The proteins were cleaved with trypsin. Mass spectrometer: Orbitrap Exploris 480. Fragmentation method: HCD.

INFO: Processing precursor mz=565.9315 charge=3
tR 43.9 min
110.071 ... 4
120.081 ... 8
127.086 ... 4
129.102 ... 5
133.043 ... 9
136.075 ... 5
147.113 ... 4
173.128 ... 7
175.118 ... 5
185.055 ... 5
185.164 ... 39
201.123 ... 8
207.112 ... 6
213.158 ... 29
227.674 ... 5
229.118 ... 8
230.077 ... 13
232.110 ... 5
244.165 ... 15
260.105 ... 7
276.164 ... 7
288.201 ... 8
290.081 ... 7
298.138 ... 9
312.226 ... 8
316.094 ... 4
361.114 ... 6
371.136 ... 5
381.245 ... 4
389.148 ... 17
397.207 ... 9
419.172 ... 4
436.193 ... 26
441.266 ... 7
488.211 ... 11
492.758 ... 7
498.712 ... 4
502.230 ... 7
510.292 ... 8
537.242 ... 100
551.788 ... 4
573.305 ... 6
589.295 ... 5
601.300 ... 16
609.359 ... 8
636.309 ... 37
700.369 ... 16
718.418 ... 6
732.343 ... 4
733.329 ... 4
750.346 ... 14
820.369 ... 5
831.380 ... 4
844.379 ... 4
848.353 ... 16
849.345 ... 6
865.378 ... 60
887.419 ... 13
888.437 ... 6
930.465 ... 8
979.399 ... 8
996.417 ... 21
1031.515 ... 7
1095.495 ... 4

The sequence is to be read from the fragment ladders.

Neutral mass 1694.773 Da (precursor m/z 565.9315, 3+).

y ions read from the C-terminal end; the starting point is water plus a proton (19.018):
y1 175.118: +156.100 = R
y2 276.164: +101.046 = T
y3 436.193: +160.029 = C(+57.02)
y4 537.242: +101.049 = T
y5 636.309: +99.067 = V
y6 750.346: +114.037 = N
y7 865.378: +115.032 = a gap consistent with D
y8 996.417: +131.039 = M
y9 1095.495: +99.078 = V
From the last y ion to the intact peptide (MH+): 600.28 = residues not identified by this step

The b ladder begins at 1.007 (a proton) and is read from the N-terminus:
b2 213.158: +212.151 = a gap that fits L/I + V (order open)
b3 312.226: +99.068 = V
b4 441.266: +129.040 = E
b5 601.300: +160.034 = C(+57.02)
b6 700.369: +99.069 = V

That gives (212.151 Da)VEC[Carbamidomethyl]VM(115.032 Da)NVTC[Carbamidomethyl]TR; these steps do not settle the rest.

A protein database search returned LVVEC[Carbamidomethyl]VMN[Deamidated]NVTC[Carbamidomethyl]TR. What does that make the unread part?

- LV: calculated 212.152, observed 212.151
- N[Deamidated]: calculated 115.027, observed 115.032
Calculated mass 1694.779 Da; observed 1694.773 Da.

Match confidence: 98%
Identified fragments: 175.118: y1 +R, 276.164: y2 +T, 436.193: y3 +C[Carbamidomethyl], 537.242: y4 +T, 636.309: y5 +V, 750.346: y6 +N, 865.378: y7 +N[Deamidated], 996.417: y8 +M, 498.712: y8^2, 1095.495: y9 +V, 213.158: b2 +LV, 312.226: b3 +V, 441.266: b4 +E, 601.300: b5 +C[Carbamidomethyl], 700.369: b6 +V, 419.172: y3-NH3, 732.343: y6-H2O, 733.329: y6-NH3, 848.353: y7-NH3, 979.399: y8-NH3, 185.164: a2, 573.305: a5, 173.128: int. VT-CO, 201.123: int. VT, 229.118: int. VE, 230.077: int. N[Deamidated]N, 232.110: int. C[Carbamidomethyl]V-CO, 260.105: int. C[Carbamidomethyl]V, 290.081: int. EC[Carbamidomethyl], 361.114: int. MN[Deamidated]N, 371.136: int. VEC[Carbamidomethyl]-H2O, 389.148: int. VEC[Carbamidomethyl], 488.211: int. VVEC[Carbamidomethyl], 133.043: immonium C(cam)